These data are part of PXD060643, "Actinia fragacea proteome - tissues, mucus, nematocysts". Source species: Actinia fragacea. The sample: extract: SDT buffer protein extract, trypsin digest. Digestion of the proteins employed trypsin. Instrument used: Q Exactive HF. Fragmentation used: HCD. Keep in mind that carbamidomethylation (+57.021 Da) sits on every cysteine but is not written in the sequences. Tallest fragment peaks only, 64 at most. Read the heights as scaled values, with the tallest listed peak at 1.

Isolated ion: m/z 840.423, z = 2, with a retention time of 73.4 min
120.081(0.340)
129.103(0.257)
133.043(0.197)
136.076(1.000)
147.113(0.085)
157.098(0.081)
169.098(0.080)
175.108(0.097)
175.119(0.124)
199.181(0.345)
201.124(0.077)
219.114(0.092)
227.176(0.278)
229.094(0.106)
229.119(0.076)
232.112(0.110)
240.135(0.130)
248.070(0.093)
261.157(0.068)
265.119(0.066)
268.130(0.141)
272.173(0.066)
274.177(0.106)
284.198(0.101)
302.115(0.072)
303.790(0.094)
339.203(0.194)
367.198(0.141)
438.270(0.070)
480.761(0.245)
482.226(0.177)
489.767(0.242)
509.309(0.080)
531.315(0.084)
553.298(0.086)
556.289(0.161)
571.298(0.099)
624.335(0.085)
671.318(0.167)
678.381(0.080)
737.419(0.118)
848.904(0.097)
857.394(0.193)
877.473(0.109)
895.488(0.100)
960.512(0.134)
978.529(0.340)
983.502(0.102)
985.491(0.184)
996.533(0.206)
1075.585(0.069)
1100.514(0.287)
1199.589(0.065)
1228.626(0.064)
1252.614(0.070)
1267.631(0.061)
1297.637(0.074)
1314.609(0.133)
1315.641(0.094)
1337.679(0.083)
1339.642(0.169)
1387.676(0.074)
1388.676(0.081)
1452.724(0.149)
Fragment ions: 133.043 -> C(cam) immonium, 136.076 -> Y immonium, 157.098 -> y2-18, 169.098 -> b2, 175.108 -> y2, 240.135 -> b3, 274.177 -> y3, 339.203 -> b4, 438.270 -> int. PAVGI, 509.309 -> b6, 553.298 -> int. PAVGID, 624.335 -> b7, 737.419 -> b8, 877.473 -> b10-18, 895.488 -> b10, 978.529 -> b11-18, 996.533 -> b11, 1228.626 -> b13-18
Best match: APAVGIDLGTTYSCVGV - firm
Modifications: only the fixed ones | Chemical formula: C73H118N18O25S | Calculated mass: 1678.8236 Da | Cleavages seen: 10 of 16 | Stretches of unproven order: A1-P2, G5-I6, G9-T10, Y12-C14, G16-V17